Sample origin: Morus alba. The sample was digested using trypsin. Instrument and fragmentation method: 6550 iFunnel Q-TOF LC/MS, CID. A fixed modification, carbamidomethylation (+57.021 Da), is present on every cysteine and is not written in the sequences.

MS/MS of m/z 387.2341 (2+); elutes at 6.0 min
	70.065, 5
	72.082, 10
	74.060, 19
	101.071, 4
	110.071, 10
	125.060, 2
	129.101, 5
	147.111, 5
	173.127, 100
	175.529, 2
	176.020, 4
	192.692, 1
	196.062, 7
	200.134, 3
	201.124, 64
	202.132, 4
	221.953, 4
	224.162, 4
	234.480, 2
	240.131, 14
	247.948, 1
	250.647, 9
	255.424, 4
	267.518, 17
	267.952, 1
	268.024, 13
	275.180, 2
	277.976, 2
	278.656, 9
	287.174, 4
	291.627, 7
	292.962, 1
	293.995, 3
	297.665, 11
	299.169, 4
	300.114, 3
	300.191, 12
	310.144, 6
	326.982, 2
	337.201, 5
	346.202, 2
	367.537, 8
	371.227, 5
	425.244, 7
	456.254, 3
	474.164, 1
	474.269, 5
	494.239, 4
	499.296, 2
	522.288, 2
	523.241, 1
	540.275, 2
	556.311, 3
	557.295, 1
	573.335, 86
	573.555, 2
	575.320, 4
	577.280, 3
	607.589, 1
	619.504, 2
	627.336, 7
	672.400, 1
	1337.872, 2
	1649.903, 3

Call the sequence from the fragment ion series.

The precursor at m/z 387.2341 with charge 2+ has a neutral mass of 772.454 Da.

y ladder, read from the C-terminal end, beginning with water plus a proton (19.018):
y1 147.111: +128.093 = K
y3 346.202: +199.091 = a mass that would fit A + Q
y4 474.269: +128.067 = Q
y5 573.335: +99.066 = V
y6 672.400: +99.065 = V
From the last y ion up to MH+: 101.06 = T

b ladder as read from the N-terminus, with a proton (1.007) as the base:
b2 201.124: +200.117 = a mass that would fit L/I + S, or T + V
b3 300.191: +99.067 = V
b5 499.296: +199.105 = a mass that would fit A + Q
b6 627.336: +128.040 = Q
Mass difference, last b ion to MH+ minus H2O: 128.11 = K

The complement of y 346.202 lies 71.03 from b 499.296: A

The matched peptide is TVVQAQK, calculated mass 772.444 Da.

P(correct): 90%
Marked peaks:
Imm-V	72.082
a(1)	74.060
Imm-Q	101.071
y(1)-H2O	129.101
y(1)	147.111
a(2)	173.127
b(2)	201.124
y(5)-NH3(2+)	278.656
y(5)(2+)	287.174
int. VQA	299.169
b(3)	300.191
y(3)	346.202
y(4)-H2O	456.254
y(4)	474.269
b(5)	499.296
y(5)-NH3	556.311
y(5)	573.335
b(6)	627.336
y(6)	672.400